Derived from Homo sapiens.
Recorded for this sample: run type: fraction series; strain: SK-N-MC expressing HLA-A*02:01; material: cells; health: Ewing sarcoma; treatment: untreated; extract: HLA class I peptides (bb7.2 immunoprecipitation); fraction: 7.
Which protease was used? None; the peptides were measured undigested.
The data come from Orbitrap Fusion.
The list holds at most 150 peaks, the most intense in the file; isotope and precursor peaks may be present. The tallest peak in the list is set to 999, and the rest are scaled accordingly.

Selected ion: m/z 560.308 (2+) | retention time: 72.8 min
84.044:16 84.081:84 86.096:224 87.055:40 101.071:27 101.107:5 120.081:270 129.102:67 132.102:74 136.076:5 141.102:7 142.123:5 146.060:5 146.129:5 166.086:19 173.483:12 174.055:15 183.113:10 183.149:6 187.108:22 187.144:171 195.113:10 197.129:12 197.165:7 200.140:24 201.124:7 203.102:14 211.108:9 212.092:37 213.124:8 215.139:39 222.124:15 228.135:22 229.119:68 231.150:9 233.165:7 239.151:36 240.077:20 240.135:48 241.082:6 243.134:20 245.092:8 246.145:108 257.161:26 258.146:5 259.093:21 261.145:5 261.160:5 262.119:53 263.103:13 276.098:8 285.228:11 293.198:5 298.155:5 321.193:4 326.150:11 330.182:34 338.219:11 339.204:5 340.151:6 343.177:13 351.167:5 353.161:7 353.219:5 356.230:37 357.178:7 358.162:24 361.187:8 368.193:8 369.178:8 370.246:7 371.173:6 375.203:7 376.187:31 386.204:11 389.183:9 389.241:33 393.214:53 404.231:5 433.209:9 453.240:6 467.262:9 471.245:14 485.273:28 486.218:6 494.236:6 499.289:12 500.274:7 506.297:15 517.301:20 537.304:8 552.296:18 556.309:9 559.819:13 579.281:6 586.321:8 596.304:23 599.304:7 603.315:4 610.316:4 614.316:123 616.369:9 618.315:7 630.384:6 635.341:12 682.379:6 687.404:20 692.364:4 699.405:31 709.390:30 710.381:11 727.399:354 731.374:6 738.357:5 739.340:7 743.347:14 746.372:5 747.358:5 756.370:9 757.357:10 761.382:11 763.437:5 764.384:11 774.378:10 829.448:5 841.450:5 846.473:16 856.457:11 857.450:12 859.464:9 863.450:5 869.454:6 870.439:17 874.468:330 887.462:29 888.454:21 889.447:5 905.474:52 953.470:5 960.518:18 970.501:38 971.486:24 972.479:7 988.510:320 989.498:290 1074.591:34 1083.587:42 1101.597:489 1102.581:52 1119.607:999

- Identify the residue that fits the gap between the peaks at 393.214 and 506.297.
  The spacing of 113.083 matches leucine or isoleucine (L/I), whose residue mass is 113.084.

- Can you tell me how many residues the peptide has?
  Peptide length = 9 residues.

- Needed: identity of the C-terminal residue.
  It is leucine or isoleucine (L/I).

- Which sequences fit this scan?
  KQVEEIFNL, 99%

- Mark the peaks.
  84.04 immonium E-H2O
84.08 immonium K-NH3
86.10 immonium L/I
87.06 immonium N
101.07 immonium Q
101.11 a1
120.08 immonium F
132.10 y1
215.14 EI-CO internal
228.14 y2-H2O
229.12 y2-NH3
233.17 IF-CO internal
239.15 b2-H2O
240.14 b2-NH3
241.08 EE-H2O internal
243.13 EI internal
246.15 y2
257.16 b2
259.09 EE internal
261.16 IF internal
262.12 FN internal
338.22 b3-H2O
339.20 b3-NH3
340.15 VEE-H2O internal
356.23 b3
357.18 QVE internal
358.16 VEE internal
375.20 y3-H2O
376.19 y3-NH3
393.21 y3
467.26 b4-H2O
471.25 VEEI internal
485.27 b4
486.22 QVEE internal
506.30 y4
586.32 a5
596.30 b5-H2O
614.32 b5
618.32 y5-NH3
635.34 y5
699.41 a6
709.39 b6-H2O
727.40 b6
746.37 y6-H2O
747.36 y6-NH3
764.38 y6
846.47 a7
856.46 b7-H2O
863.45 y7
874.47 b7
960.52 a8
970.50 b8-H2O
971.49 b8-NH3
988.51 b8
1119.61 precursor